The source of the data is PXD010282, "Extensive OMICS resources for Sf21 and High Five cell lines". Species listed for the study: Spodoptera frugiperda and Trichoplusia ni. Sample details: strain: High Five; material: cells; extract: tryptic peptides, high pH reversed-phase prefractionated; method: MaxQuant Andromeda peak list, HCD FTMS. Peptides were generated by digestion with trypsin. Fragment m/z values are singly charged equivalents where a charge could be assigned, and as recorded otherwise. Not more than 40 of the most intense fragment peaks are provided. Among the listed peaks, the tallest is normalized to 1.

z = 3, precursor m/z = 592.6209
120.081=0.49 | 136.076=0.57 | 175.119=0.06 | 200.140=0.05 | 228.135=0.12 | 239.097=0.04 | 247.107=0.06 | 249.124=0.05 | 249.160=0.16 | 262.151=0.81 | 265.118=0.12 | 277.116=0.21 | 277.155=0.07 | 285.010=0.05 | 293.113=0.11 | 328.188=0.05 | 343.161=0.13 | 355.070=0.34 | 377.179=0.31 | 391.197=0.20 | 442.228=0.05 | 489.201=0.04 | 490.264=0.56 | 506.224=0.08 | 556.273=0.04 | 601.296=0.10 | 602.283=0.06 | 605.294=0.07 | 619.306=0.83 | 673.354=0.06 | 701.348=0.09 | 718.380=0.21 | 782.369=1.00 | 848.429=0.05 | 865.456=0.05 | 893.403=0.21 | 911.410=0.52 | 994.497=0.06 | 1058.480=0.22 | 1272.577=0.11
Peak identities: F immonium = 120.081 | Y immonium = 136.076 | y1 = 175.119 | internal NL-CO = 200.140 | internal NL = 228.135 | a2 = 249.160 | y2 = 262.151 | internal EY-CO = 265.118 | b2 = 277.155 | internal EY = 293.113 | internal LDV = 328.188 | internal NLD = 343.161 | y3 = 377.179 | b3 = 391.197 | internal NLDV = 442.228 | y4 = 490.264 | internal YNLD = 506.224 | b5-H2O = 601.296 | b5-NH3 = 602.283 | b5 = 619.306 | b6-NH3 = 701.348 | b6 = 718.380 | y6 = 782.369 | b7-NH3 = 848.429 | y7-H2O = 893.403 | y7 = 911.410 | b8 = 994.497 | y8 = 1058.480 | y10 = 1272.577
Shortlist:
- LYNLDVFEYELDSR (prob. 99%)
Mods: none | Calculated mass: 1774.8414 Da | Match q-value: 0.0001